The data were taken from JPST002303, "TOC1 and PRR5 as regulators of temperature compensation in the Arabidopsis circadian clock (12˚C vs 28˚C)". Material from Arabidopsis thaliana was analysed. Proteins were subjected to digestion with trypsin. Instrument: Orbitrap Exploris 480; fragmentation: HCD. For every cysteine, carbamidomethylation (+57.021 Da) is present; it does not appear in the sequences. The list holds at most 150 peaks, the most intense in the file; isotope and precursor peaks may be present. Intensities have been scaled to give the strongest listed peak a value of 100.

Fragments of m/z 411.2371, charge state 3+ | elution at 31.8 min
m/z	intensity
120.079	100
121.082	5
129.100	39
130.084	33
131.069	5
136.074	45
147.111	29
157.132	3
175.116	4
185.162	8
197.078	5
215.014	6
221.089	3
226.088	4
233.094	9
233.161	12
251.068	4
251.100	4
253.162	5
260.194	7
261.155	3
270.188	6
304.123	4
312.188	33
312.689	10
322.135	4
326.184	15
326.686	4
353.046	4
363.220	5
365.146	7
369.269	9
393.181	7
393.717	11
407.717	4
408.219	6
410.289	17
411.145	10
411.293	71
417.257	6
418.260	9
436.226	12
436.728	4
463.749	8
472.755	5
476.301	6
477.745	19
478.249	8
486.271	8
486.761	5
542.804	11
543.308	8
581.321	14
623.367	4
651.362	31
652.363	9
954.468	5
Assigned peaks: y1 147.111; y2 260.194; y4 418.260; y5 581.321; y7^2 408.219; y8^2 486.271; y9^2 542.804; b2 261.155; b3 417.257; b5 651.362; b5^2 326.184; b6^2 407.717; b7^2 436.226; y1-H2O 129.100; y1-NH3 130.084; b8-H2O 954.468; b8-H2O^2 477.745; a2 233.161; a5 623.367; int(YG) 221.089; int(LR) 270.188; int(YGT-H2O) 304.123; int(YGT) 322.135; imm. F 120.079; imm. Y 136.074; imm. F isotope 121.082; b5^2 isotope 326.686; b7^2 isotope 436.728; b8-H2O^2 isotope 478.249; y9^2 isotope 543.308; b5 isotope 652.363
Assignment: FLRPHYGTLK (99%)
Modifications: none
Calculated mass: 1230.6873 Da
Backbone bonds with an ion: 8 of 9
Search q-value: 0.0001
Source protein: 26S proteasome non-ATPase regulatory subunit 2 homolog A (RPN1A, Q9SIV2)
Protein positions: 92-101
Measured neutral mass: 1230.689 Da
Stretches of unproven order: P4-H5